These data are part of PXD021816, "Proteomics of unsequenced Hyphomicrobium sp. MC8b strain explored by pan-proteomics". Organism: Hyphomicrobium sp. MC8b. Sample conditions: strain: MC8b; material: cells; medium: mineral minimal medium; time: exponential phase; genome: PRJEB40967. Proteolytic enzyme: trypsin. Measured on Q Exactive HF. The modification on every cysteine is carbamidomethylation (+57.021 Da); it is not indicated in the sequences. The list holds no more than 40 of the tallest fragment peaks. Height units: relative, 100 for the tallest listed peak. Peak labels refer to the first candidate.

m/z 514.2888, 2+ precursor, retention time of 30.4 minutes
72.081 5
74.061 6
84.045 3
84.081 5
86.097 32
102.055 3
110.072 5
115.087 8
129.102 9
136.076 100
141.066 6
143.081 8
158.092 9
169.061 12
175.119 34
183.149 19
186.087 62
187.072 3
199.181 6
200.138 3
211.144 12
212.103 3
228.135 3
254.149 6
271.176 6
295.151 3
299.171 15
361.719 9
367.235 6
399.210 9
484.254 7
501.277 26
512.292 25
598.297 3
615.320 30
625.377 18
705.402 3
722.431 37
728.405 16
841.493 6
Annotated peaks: 175.119 [y1 +R] | 399.210 [y3 +SH] | 512.292 [y4 +L] | 625.377 [y5 +L] | 722.431 [y6 +P] | 361.719 [y6(2+)] | 143.081 [b2 +AA] | 158.092 [y1-NH3] | 295.151 [y2-NH3] | 705.402 [y6-NH3] | 115.087 [a2] | 183.149 [int(PL-CO)] | 211.144 [int(PL)] | 86.097 [L/I immonium] | 110.072 [H immonium] | 136.076 [Y immonium]
Leading candidate: AAYPLLSHR 0.99
Modified residues: none
Molecular formula: C47H74N14O12
Monoisotopic mass: 1026.5611 Da
Precursor error: +1.9 ppm
Cleavages seen: 6 of 8
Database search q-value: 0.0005
From protein: Oligoendopeptidase F (SAMN04488557_0610, A0A1I7MWQ5)
Measured neutral mass: 1026.563 Da
Order not fixed by the main ion series: S7-H8